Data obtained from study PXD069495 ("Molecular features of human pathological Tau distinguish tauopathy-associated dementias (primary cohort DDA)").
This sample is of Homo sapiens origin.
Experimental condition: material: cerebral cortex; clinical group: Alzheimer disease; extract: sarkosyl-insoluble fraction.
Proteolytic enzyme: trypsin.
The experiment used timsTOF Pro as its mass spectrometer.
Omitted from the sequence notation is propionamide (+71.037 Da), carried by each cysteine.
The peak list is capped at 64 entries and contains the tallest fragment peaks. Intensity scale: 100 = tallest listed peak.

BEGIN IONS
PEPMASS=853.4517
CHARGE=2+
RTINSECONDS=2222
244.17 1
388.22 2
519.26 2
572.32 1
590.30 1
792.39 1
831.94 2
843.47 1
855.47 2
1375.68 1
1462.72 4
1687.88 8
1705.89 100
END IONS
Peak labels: 244.17 (y(2)), 388.22 (y(4)), 519.26 (y(5)), 572.32 (b(5)), 590.30 (y(6)), 792.39 (y(8)), 843.47 (b(8)), 1462.72 (b(15)), 1705.89 (precursor)
Proposed peptide: RSQTVSAIATTAMGSPK
Certainty: 90%
Modifications: none | Calculated monoisotopic mass: 1704.8829 Da | Error: +3.5 ppm | Share of listed intensity explained: 90% | Cleavages seen: 7 of 16 | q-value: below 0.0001 | Neutral mass: 1704.889 Da